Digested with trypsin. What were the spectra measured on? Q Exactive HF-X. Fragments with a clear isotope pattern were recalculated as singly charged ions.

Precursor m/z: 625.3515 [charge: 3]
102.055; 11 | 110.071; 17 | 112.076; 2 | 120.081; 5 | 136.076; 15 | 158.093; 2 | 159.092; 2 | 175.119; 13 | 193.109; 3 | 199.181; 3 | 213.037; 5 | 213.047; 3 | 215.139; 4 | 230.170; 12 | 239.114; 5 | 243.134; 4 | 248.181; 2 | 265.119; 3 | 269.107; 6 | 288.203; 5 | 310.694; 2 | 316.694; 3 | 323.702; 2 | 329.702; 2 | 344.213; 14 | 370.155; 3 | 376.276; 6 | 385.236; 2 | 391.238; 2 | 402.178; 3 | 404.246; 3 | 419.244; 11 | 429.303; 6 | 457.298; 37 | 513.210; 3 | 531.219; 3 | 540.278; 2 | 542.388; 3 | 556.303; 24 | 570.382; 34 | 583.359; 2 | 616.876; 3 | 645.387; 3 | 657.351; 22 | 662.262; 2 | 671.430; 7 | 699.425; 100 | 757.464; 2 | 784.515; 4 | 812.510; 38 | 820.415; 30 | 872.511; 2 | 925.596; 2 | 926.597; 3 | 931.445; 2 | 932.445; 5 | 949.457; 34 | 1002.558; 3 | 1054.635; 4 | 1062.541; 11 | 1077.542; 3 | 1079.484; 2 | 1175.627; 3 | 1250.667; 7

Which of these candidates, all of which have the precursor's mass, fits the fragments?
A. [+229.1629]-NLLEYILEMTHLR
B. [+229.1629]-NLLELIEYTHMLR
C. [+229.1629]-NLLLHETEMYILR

Answer: B ([+229.1629]-NLLELIEYTHMLR). In terms of matched b and y ions, the counts are 8 for A, 16 for B and 5 for C.

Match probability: 0.99
Explained peaks: 175.12 = y_1, 288.20 = y_2, 419.24 = y_3, 556.30 = y_4, 657.35 = y_5, 820.42 = y_6, 949.46 = y_7, 1062.54 = y_8, 1175.63 = y_9, 344.21 = b_1, 457.30 = b_2, 570.38 = b_3, 699.43 = b_4, 812.51 = b_5, 925.60 = b_6, 1054.64 = b_7, 158.09 = y_1-NH3, 931.45 = y_7-H2O, 429.30 = a_2, 542.39 = a_3, 671.43 = a_4, 784.52 = a_5, 215.14 = internal LE-CO, 239.11 = internal TH, 243.13 = internal LE, 265.12 = internal YT, 269.11 = internal HM, 370.16 = internal THM, 402.18 = internal YTH, 531.22 = internal EYTH, 102.06 = imm E, 110.07 = imm H, 136.08 = imm Y, 230.17 = cleaved tag